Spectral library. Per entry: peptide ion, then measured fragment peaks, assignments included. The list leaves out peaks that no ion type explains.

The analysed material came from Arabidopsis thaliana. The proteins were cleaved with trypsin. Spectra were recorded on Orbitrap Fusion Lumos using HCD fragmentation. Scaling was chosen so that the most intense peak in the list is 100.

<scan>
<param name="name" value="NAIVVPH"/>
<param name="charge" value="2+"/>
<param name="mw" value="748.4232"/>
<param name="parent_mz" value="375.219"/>
<Mz>86.097 87.055 110.072 156.077 157.134 158.093 169.061 185.129 185.165 186.088 213.160 235.120 253.130 282.146 299.172 352.199 451.267</Mz>
<intensity>29 5 8 31 6 43 4 2 4 24 6 39 100 2 8 9 7</intensity>
<label>"imm L/I" "a1" "imm H" "y1" "internal-AI-CO" "a2" "b2-NH3" "internal-AI" "internal-IV-CO" "b2" "internal-IV" "y2-H2O" "y2" "b3-NH3" "b3" "y3" "y4"</label>
</scan>
Probability correct: 98%

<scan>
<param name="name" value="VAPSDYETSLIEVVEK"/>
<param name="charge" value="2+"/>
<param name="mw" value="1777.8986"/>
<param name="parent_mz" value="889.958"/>
<Mz>147.112 157.097 171.112 185.092 229.118 243.133 258.144 276.155 282.108 300.118 375.223 463.182 474.292 592.224 603.334 693.272 716.416 795.894 804.905 805.404 829.498 916.530 1017.579 1146.619 1309.682 1310.693 1424.708 1511.742 1512.746</Mz>
<intensity>22 29 19 33 11 11 26 30 27 100 42 27 27 23 31 13 25 10 39 45 15 32 60 41 19 22 25 23 29</intensity>
<label>"y1" "internal-PS-CO" "b2" "internal-PS" "internal-EV" "internal-IE" "y2-H2O" "y2" "internal-PSD-H2O" "internal-PSD" "y3" "internal-PSDY" "y4" "internal-PSDYE" "y5" "internal-PSDYET" "y6" "y14-H2O 2+" "y14 2+" "y14 2+ iso1" "y7" "y8" "y9" "y10" "y11" "y11 iso1" "y12" "y13" "y13 iso1"</label>
</scan>
Probability correct: 99%